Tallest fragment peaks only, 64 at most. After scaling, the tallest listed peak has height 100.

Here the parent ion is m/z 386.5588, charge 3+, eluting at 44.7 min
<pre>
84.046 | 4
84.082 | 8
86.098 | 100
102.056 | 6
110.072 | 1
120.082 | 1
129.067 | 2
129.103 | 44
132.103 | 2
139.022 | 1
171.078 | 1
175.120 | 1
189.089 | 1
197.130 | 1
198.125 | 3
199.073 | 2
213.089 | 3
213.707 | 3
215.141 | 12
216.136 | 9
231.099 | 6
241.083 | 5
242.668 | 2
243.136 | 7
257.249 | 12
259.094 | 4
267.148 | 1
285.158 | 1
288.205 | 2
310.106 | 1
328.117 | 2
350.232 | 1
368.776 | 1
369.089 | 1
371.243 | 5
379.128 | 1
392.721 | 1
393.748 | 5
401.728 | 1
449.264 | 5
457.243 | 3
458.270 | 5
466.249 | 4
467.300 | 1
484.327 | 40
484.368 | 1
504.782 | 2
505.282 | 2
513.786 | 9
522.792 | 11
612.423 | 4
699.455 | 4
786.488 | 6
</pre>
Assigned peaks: 84.046 immonium E-H2O | 84.082 immonium K-NH3 | 86.098 immonium L/I | 102.056 immonium E | 132.103 y1 | 197.130 PV internal | 198.125 SK-H2O internal | 215.141 a2 | 216.136 SK internal | 231.099 EE-CO internal | 241.083 EE-H2O internal | 242.668 y4^2 | 243.136 b2 | 259.094 EE internal | 288.205 y2 | 350.232 y6^2 | 393.748 y7^2 | 449.264 y8-H2O^2 | 458.270 y8^2 | 467.300 y4-NH3 | 484.327 y4 | 504.782 b9-H2O^2 | 505.282 b9-H2O^2 isotope | 513.786 b9^2 | 522.792 y9^2 | 612.423 y5 | 699.455 y6 | 786.488 y7
Putative peptide: IEESSKPVRL
ID confidence: very strong, 99%
Formula: C50H88N14O17; Calculated mass: 1156.6452 Da; Error: +8.1 ppm; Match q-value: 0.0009; Protein match: General transcription factor IIF subunit 2 (GTF2F2, P13984); Organism: Homo sapiens

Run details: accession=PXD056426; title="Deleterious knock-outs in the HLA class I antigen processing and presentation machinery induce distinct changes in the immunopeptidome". The sample was taken from Homo sapiens. Experimental condition: strain: HAP1; material: cultured cells; extract: HLA class I immunopeptides (W6/32 immunoprecipitation). The peptides were measured without protease digestion. These are HCD spectra acquired on Q Exactive HF.